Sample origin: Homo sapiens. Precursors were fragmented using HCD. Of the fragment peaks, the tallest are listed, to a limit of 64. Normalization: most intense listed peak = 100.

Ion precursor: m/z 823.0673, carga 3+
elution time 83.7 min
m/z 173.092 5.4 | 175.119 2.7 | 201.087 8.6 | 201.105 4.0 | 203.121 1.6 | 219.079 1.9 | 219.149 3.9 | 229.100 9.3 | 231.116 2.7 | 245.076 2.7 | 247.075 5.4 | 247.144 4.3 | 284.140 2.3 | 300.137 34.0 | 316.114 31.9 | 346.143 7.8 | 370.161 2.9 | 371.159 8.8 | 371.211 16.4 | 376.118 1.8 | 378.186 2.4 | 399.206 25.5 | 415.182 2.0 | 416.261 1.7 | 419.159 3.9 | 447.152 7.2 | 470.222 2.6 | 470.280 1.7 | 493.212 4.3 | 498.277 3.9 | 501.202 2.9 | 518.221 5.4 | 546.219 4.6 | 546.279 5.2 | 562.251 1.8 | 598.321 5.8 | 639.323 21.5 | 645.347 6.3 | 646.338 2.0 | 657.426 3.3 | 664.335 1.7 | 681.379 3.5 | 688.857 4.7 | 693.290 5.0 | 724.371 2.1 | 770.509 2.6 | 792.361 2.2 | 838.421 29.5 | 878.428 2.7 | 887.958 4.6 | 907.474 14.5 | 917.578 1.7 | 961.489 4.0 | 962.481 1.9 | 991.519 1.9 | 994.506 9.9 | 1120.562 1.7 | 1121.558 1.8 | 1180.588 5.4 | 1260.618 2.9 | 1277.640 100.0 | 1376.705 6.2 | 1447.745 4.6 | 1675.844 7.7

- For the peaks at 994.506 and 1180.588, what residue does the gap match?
  Gap of 186.082 observed, consistent with residue mass 186.079 for tryptophan (W).

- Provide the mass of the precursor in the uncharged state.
  Neutral mass: 2466.180 Da; formula: (m/z − 1.00728) × 3.

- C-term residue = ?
  That is arginine (R).

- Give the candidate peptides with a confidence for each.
  AEDMVFVPMAVPWSPEHQLQR (99%)

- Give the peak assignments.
  a2+ 173.092 | y1+ 175.119 | b2+ 201.087 | PM-CO internal 201.105 | MV-CO internal 203.121 | DM-CO internal 219.079 | VF-CO internal 219.149 | PM internal 229.100 | MV internal 231.116 | ED internal 245.076 | DM internal 247.075 | VF internal 247.144 | PW internal 284.140 | PMA internal 300.137 | b3+ 316.114 | DMV internal 346.143 | EDM internal 376.118 | MVF internal 378.186 | VPMA internal 399.206 | y3+ 416.261 | a4+ 419.159 | b4+ 447.152 | DMVF internal 493.212 | b5+ 546.219 | y10++ 639.323 | y5+ 681.379 | y11++ 688.857 | b6+ 693.290 | y12++ 724.371 | b7+ 792.361 | y14++ 838.421 | y15++ 887.958 | y7+ 907.474 | y16++ 961.489 | y8+ 994.506 | y9+ 1180.588 | y10-NH3+ 1260.618 | y10+ 1277.640 | y11+ 1376.705 | y12+ 1447.745 | y14+ 1675.844

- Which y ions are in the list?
  y1, y3, y5, y7, y8, y9, y10, y11, y12, y14, y15 and y16.